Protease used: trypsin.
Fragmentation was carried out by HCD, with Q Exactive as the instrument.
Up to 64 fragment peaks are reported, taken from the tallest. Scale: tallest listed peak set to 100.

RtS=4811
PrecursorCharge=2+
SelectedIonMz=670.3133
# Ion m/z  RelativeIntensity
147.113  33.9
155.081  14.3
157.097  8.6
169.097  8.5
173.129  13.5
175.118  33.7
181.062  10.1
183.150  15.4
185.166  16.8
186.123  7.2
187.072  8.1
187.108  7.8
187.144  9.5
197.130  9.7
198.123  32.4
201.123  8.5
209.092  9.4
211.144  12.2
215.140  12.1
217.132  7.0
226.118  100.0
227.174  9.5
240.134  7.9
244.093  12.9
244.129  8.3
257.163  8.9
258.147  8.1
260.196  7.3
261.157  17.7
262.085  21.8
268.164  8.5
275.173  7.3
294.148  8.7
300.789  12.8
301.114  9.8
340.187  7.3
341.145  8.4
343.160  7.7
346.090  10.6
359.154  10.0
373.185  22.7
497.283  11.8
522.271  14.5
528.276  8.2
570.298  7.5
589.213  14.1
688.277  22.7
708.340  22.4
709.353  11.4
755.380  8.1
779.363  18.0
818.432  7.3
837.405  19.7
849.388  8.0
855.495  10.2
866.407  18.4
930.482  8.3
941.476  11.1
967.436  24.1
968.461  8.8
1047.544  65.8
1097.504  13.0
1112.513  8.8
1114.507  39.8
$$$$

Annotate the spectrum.
ion	m/z
y1	147.113
a2	198.123
b2-17	209.092
b2	226.118
y2-17	244.129
y2	261.157
int GEN	301.114
b3	373.185
y4	522.271
y6	708.340
y7	779.363
y8-17	849.388
y8	866.407
y9	967.436
y10-17	1097.504
y10	1114.507

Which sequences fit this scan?
PQFTSAGENFNK
Confidence in the match: 0.90
Alternatives: none close

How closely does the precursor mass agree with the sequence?
Against the calculated m/z of 670.3175, the error is -6.3 ppm.